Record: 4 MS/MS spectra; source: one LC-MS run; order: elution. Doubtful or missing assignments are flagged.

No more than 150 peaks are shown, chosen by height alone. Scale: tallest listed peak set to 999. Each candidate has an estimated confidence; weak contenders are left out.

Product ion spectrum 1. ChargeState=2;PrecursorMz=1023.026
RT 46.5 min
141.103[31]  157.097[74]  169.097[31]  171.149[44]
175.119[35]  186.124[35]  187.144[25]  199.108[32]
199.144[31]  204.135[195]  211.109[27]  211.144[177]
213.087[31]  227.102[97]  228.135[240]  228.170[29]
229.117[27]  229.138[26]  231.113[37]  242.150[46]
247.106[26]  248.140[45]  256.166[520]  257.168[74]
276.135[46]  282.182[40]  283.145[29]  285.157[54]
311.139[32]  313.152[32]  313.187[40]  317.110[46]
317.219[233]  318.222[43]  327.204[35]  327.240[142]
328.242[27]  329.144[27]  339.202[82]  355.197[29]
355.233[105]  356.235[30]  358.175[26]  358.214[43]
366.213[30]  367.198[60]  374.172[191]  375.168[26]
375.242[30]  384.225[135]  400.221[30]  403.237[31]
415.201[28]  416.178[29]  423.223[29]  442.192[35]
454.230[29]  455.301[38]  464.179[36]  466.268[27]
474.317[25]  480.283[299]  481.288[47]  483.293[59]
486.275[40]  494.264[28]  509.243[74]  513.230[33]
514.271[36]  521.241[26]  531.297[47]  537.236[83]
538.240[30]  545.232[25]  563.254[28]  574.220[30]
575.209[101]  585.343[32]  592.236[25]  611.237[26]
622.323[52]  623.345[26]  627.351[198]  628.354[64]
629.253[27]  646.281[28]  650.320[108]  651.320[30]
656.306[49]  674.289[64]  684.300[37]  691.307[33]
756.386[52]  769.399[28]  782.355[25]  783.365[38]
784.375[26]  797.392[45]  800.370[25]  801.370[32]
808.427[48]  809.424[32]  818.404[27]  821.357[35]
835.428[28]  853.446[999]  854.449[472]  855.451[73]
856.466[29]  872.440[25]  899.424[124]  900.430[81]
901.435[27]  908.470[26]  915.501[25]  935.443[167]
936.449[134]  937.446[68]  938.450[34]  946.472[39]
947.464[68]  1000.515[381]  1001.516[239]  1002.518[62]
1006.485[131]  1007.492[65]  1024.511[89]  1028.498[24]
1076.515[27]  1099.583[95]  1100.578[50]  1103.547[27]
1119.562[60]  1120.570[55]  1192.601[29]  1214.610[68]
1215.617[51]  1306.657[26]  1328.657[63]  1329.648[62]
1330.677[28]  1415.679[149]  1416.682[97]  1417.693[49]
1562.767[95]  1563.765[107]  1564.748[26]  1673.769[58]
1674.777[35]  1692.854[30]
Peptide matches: unknown

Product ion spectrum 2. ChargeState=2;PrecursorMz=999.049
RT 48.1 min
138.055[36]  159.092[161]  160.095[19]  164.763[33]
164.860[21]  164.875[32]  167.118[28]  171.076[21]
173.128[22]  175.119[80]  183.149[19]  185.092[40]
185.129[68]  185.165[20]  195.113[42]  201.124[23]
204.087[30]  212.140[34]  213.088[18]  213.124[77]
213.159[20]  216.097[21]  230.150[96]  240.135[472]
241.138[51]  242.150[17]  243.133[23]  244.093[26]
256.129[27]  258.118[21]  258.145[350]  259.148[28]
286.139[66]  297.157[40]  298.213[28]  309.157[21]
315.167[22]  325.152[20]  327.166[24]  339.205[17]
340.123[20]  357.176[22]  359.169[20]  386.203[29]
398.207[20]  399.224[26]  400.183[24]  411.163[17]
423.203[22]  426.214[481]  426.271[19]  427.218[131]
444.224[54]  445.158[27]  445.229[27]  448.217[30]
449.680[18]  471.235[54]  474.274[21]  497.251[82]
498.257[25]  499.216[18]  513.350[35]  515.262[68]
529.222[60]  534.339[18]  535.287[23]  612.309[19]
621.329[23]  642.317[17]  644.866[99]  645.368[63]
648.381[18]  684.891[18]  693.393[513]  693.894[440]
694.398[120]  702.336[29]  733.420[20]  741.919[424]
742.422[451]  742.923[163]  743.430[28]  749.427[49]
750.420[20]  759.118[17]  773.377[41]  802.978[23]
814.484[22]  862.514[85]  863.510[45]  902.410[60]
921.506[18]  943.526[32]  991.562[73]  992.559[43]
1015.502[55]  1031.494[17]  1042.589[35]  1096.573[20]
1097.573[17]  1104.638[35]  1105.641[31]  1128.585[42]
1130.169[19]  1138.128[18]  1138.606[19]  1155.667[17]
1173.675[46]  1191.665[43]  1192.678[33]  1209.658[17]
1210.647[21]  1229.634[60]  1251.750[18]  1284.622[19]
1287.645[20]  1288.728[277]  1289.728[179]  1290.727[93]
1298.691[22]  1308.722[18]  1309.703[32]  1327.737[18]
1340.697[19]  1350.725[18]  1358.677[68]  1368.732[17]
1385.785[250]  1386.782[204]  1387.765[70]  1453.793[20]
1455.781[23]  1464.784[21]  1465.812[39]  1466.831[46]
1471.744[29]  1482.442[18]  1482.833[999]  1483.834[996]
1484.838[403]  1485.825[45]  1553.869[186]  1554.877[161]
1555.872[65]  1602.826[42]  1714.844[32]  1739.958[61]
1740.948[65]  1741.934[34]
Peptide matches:
#1 (+57.02)-VTWAPPPSIELTNFLVR, probability 0.65
#2 anything else, probability 0.35
What each peak is: 159.092 [immonium W]; 160.095 [immonium W iso1]; 167.118 [int. PP-CO]; 173.128 [int. SI-CO]; 175.119 [y1]; 185.092 [int. PS]; 185.165 [int. LV-CO]; 195.113 [int. PP]; 201.124 [int. SI]; 213.159 [int. LV]; 216.097 [int. TN]; 230.150 [a2]; 240.135 [b2-H2O]; 241.138 [b2-H2O iso1]; 243.133 [int. IE]; 258.145 [b2]; 259.148 [b2 iso1]; 359.169 [int. TWA]; 426.214 [b3-H2O]; 427.218 [int. PSIE]; 444.224 [b3]; 445.229 [b3 iso1]; 474.274 [int. NFLV]; 497.251 [b4-H2O]; 498.257 [b4-H2O iso1]; 515.262 [b4]; 534.339 [y4]; 612.309 [b5]; 621.329 [int. PPPSIE]; 644.866 [y11(2+)]; 645.368 [y11(2+) iso1]; 648.381 [y5]; 693.393 [y12(2+)]; 693.894 [y12(2+) iso1]; 694.398 [y12(2+) iso2]; 741.919 [y13(2+)]; 742.422 [y13(2+) iso1]; 742.923 [y13(2+) iso2]; 743.430 [y13(2+) iso3]; 749.427 [y6]; 862.514 [y7]; 863.510 [y7 iso1]; 991.562 [y8]; 992.559 [y8 iso1]; 1104.638 [y9]; 1105.641 [y9 iso1]; 1191.665 [y10]; 1192.678 [y10 iso1]; 1288.728 [y11]; 1289.728 [y11 iso1]; 1290.727 [y11 iso2]; 1385.785 [y12]; 1386.782 [y12 iso1]; 1465.812 [y13-NH3]; 1482.833 [y13]; 1483.834 [y13 iso1]; 1484.838 [y13 iso2]; 1553.869 [y14]; 1554.877 [y14 iso1]; 1555.872 [y14 iso2]; 1739.958 [y15]; 1740.948 [y15 iso1]

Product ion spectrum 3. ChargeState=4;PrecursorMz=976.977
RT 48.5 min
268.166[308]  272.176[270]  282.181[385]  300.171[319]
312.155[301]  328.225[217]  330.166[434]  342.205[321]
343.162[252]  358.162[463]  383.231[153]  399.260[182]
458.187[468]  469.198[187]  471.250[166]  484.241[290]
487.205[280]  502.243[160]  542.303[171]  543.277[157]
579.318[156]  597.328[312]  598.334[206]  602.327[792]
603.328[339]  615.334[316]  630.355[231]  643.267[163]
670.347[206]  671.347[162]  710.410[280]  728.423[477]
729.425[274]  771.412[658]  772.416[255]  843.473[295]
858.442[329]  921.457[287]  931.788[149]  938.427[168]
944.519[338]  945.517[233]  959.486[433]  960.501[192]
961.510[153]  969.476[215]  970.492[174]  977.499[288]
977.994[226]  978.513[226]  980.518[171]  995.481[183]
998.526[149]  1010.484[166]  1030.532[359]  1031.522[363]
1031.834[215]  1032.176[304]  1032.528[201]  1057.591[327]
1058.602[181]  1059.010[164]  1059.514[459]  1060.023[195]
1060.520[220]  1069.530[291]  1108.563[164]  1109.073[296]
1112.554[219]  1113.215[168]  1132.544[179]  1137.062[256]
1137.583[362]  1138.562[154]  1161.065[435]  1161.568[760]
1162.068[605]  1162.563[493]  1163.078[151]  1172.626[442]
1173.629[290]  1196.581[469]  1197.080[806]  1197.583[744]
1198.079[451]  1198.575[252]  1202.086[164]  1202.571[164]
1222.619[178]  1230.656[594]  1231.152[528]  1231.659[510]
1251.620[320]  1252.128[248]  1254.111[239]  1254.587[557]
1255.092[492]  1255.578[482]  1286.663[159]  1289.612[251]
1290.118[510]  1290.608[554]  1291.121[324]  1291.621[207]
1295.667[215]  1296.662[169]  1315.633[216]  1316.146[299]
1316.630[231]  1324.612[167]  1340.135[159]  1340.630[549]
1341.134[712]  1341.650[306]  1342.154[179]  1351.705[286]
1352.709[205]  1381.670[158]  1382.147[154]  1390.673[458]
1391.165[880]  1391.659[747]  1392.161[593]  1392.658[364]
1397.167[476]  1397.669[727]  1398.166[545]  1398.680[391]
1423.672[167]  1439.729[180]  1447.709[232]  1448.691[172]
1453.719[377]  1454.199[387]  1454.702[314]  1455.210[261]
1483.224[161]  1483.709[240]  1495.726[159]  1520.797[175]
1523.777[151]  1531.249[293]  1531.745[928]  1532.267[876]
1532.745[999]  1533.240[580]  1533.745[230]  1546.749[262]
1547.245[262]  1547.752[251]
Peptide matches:
#1 NVEDIELWLYEVEGH(+57.02)LASDDYGKDLTNVQNLQK, probability 0.30
#2 anything else, probability 0.70
What each peak is: 312.155 [int. DLT-H2O]; 330.166 [int. DLT]; 343.162 [b3]; 358.162 [int. EDI]; 458.187 [b4]; 487.205 [int. EDIE]; 630.355 [y5]; 843.473 [y7]; 931.788 [y24(3+)]; 944.519 [y8]; 945.517 [y8 iso1]; 969.476 [y25(3+)]; 1031.522 [y26(3+)]; 1057.591 [y9]; 1058.602 [y9 iso1]; 1059.514 [b27(3+)]; 1108.563 [y19(2+)]; 1109.073 [y19(2+) iso1]; 1112.554 [b9]; 1137.062 [y20(2+)]; 1172.626 [y10]; 1173.629 [y10 iso1]; 1315.633 [y23(2+)]; 1316.146 [y23(2+) iso1]; 1397.167 [y24(2+)]; 1397.669 [y24(2+) iso1]; 1398.166 [y24(2+) iso2]; 1453.719 [y25(2+)]; 1520.797 [y13]; 1531.745 [b26(2+)]; 1546.749 [y26(2+)]; 1547.245 [y26(2+) iso1]; 1547.752 [y26(2+) iso2]

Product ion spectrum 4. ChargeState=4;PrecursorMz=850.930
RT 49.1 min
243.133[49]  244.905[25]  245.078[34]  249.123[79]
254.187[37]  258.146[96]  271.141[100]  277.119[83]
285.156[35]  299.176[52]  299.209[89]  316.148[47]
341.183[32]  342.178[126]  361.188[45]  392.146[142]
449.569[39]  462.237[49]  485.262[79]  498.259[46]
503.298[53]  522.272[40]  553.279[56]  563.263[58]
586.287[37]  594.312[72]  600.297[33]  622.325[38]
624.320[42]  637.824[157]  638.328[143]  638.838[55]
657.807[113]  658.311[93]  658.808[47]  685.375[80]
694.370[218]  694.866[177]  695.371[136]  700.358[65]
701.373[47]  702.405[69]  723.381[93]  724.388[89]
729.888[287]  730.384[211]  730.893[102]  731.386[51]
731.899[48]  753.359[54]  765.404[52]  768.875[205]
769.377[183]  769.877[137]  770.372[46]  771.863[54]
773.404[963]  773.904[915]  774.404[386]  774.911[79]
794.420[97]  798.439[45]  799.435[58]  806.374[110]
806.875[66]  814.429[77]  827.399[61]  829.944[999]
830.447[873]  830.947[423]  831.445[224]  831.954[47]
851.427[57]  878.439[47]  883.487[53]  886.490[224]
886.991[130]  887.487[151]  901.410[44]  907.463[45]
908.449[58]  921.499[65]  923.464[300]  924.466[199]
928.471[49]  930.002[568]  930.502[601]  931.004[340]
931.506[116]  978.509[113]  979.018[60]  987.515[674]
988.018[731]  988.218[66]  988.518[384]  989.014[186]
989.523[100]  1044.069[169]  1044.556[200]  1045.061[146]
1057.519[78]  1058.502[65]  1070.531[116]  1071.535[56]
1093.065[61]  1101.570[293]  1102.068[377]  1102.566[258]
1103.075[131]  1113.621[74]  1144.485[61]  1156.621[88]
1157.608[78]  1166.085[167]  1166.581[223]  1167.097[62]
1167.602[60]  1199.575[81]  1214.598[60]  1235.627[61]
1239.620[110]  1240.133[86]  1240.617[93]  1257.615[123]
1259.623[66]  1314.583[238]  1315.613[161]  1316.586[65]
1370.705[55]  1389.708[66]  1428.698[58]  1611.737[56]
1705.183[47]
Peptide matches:
#1 (+57.02)-LKGFGYAEFEDLDSLLSALSLNEESLGNRR, probability 0.60
#2 LK(+57.02)GFGYAEFEDLDSLLSALSLNEESLGNRR, probability 0.05
#3 anything else, probability 0.35
What each peak is, assuming the first: 243.133 [y4-NH3(2+)]; 245.078 [int. ED]; 249.123 [int. EF-CO]; 258.146 [int. SLG]; 277.119 [int. EF]; 285.156 [int. LGN]; 299.209 [b2]; 316.148 [int. LDS]; 392.146 [int. FED]; 462.237 [b8(2+)]; 485.262 [y4-NH3]; 503.298 [b4]; 594.312 [y10(2+)]; 600.297 [b10(2+)]; 637.824 [y11(2+)]; 638.328 [y11(2+) iso1]; 657.807 [b11(2+)]; 658.311 [b11(2+) iso1]; 658.808 [b11(2+) iso2]; 685.375 [y6-NH3]; 694.370 [y12(2+)]; 694.866 [y12(2+) iso1]; 695.371 [y12(2+) iso2]; 702.405 [y6]; 723.381 [b6]; 724.388 [b6 iso1]; 729.888 [y13(2+)]; 730.384 [y13(2+) iso1]; 771.863 [b13(2+)]; 773.404 [y14(2+)]; 773.904 [y14(2+) iso1]; 774.404 [y14(2+) iso2]; 774.911 [y14(2+) iso3]; 794.420 [b7]; 806.374 [b14-H2O(2+)]; 806.875 [b14-H2O(2+) iso1]; 814.429 [y7-NH3]; 829.944 [y15(2+)]; 830.447 [y15(2+) iso1]; 830.947 [y15(2+) iso2]; 831.445 [y15(2+) iso3]; 886.490 [y16(2+)]; 886.991 [y16(2+) iso1]; 887.487 [y16(2+) iso2]; 921.499 [y17-NH3(2+)]; 923.464 [b8]; 924.466 [b8 iso1]; 928.471 [b16(2+)]; 930.002 [y17(2+)]; 930.502 [y17(2+) iso1]; 931.004 [y17(2+) iso2]; 931.506 [y17(2+) iso3]; 978.509 [y18-H2O(2+)]; 979.018 [y18-H2O(2+) iso1]; 987.515 [y18(2+)]; 988.018 [y18(2+) iso1]; 988.518 [y18(2+) iso2]; 989.014 [y18(2+) iso3]; 1044.069 [y19(2+)]; 1057.519 [y9-NH3]; 1070.531 [b9]; 1071.535 [b9 iso1]; 1093.065 [y20-NH3(2+)]; 1101.570 [y20(2+)]; 1102.068 [y20(2+) iso1]; 1102.566 [y20(2+) iso2]; 1103.075 [y20(2+) iso3]; 1166.085 [y21(2+)]; 1166.581 [y21(2+) iso1]; 1199.575 [b10]; 1239.620 [y22(2+)]; 1240.133 [y22(2+) iso1]; 1257.615 [y11-NH3]; 1314.583 [b11]; 1370.705 [y12-NH3]; 1611.737 [b14-H2O]

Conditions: Organism of origin: Sus scrofa domesticus. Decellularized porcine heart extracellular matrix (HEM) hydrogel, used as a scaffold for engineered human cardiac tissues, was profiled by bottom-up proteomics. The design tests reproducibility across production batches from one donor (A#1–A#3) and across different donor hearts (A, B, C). Porcine hearts decellularized and processed to ECM hydrogel; bottom-up proteomics digestion; LC-MS/MS on Q Exactive HF. The digesting enzyme was trypsin. Acquisition: HCD on Q Exactive HF.